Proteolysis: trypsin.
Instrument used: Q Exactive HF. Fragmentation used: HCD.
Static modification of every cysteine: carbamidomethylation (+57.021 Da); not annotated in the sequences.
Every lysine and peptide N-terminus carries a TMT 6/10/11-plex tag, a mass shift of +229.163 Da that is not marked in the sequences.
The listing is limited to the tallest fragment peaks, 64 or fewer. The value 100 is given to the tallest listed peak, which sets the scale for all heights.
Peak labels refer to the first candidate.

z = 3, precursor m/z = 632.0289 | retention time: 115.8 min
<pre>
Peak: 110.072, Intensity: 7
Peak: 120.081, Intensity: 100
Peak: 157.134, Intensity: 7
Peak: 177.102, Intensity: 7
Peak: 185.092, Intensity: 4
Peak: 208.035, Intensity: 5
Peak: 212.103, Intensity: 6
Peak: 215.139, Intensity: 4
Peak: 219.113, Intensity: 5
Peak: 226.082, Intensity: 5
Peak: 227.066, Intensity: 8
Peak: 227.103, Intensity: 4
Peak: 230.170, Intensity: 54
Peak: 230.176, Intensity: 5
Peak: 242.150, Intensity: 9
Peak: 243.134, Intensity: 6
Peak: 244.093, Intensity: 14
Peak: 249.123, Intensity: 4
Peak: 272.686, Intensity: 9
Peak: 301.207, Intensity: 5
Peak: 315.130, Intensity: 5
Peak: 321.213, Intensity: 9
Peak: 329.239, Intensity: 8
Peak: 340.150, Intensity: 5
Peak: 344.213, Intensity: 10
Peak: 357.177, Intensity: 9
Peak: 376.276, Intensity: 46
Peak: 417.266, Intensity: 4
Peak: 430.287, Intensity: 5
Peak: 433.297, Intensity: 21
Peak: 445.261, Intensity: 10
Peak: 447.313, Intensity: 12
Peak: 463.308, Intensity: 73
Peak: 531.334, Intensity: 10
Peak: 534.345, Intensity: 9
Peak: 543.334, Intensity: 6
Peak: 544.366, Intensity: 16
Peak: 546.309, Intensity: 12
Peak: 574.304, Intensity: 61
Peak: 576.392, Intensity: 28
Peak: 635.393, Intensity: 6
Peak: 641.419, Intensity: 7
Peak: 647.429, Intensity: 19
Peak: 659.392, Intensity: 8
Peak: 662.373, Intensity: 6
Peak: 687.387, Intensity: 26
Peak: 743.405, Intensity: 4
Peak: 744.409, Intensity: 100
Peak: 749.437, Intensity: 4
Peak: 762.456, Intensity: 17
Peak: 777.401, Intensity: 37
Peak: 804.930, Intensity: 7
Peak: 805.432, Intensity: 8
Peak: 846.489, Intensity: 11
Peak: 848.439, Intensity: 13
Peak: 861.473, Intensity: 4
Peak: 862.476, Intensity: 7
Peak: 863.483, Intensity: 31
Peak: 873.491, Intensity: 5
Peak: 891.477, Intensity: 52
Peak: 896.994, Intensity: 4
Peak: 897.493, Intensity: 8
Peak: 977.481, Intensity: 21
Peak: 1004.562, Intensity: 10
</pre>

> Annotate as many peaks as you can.
376.276 (y(1)); 463.308 (y(2)); 576.392 (y(3)); 647.429 (y(4)); 762.456 (y(5)); 344.213 (b(1)); 445.261 (b(2)); 574.304 (b(3)); 687.387 (b(4)); 744.409 (b(5)); 891.477 (b(6)); 1004.562 (b(7)); 873.491 (y(6)-17); 417.266 (a(2)); 546.309 (a(3)); 659.392 (a(4)); 863.483 (a(6)); 215.139 (int. EI-28); 242.150 (int. LQ); 243.134 (int. EI); 244.093 (int. QD); 315.130 (int. QDA); 357.177 (int. LQD); 120.081 (F immonium); 230.170 (tag ion)

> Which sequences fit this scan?
NTEIGFLQDALSK
Assignment confidence: 99%

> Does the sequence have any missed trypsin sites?
None present.

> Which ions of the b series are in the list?
b1, b2, b3, b4, b5, b6 and b7.

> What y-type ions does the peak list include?
y1, y2, y3, y4 and y5.